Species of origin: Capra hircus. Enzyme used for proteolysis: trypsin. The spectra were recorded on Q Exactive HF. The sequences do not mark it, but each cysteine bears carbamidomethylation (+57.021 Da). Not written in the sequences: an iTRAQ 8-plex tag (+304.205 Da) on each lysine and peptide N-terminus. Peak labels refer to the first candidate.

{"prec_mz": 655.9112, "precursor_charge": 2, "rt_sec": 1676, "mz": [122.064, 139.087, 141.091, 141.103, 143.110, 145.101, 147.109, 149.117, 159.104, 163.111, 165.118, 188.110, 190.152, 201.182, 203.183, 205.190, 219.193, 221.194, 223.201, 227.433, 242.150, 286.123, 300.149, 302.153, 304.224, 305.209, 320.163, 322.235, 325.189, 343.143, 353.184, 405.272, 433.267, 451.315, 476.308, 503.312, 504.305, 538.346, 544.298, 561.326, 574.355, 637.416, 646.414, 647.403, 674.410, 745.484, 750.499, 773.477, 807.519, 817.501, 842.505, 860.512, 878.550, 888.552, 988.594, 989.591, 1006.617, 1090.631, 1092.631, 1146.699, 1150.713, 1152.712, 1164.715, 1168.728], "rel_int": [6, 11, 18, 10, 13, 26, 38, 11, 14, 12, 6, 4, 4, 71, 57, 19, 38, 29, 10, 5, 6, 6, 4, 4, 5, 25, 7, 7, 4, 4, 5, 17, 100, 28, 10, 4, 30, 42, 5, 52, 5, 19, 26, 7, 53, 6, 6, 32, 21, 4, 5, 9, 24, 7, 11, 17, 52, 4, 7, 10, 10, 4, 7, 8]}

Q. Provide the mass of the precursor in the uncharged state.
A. Taking the proton mass 1.00728 off the m/z and then multiplying by 2 gives 1309.808 Da.

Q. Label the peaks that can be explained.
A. internal AGL 242.15; tag ion 305.21; a(1) 405.27; b(1) 433.27; y(1) 451.32; a(2) 476.31; b(2) 504.31; y(2) 538.35; b(3)-NH3 544.30; b(3) 561.33; y(3) 637.42; a(4) 646.41; precursor-NH3(2+) 647.40; b(4) 674.41; a(5) 745.48; y(4) 750.50; b(5) 773.48; y(5) 807.52; b(6)-H2O 842.51; b(6) 860.51; y(6) 878.55

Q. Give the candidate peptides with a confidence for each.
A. QAGLVSK [99%]

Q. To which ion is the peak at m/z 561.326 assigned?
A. The signal at m/z 561.326 corresponds to b(3), namely the first 3 residues (QAG), charge 1+.